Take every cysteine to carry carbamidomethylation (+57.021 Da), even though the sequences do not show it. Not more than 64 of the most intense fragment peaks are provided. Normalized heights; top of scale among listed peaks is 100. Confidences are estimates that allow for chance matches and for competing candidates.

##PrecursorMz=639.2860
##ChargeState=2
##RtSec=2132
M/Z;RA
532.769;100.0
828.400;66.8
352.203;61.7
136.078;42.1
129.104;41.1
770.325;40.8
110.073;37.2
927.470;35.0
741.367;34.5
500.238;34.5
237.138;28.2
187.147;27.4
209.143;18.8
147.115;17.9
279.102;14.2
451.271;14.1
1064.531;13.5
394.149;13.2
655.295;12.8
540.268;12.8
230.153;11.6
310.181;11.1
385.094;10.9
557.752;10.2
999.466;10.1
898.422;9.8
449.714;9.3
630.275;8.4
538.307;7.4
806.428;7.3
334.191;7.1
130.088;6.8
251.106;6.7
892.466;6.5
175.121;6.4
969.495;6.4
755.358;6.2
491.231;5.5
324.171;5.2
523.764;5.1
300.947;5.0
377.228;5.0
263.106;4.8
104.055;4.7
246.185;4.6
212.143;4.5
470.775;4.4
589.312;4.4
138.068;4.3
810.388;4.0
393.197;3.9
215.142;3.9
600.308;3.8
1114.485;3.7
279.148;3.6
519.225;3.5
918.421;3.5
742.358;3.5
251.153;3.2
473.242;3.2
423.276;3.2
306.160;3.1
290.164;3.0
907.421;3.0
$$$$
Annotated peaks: 175.121: y1+, 306.160: y2+, 393.197: y3+, 540.268: y4+, 655.295: y5+, 770.325: y6+, 898.422: y7+, 449.714: y7++, 999.466: y8+, 500.238: y8++, 557.752: y9++, 279.102: b2+, 491.231: y8-H2O++, 251.106: a2+, 630.275: parent-H2O++, 104.055: Imm-M, 136.078: Imm-Y
Suggested sequence: YDTKDDFSMR
Match confidence: 0.99
Close rivals: none close
Modifications: none; Molecular formula: C54H80N14O20S; Precursor error: +14.1 ppm; Intensity explained: 26%; Cleavages seen: 9 of 9; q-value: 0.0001; Species: Carnobacterium maltaromaticum; Neutral mass: 1276.557 Da

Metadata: Protein cleavage by trypsin. Instrument: Q Exactive HF-X, HCD.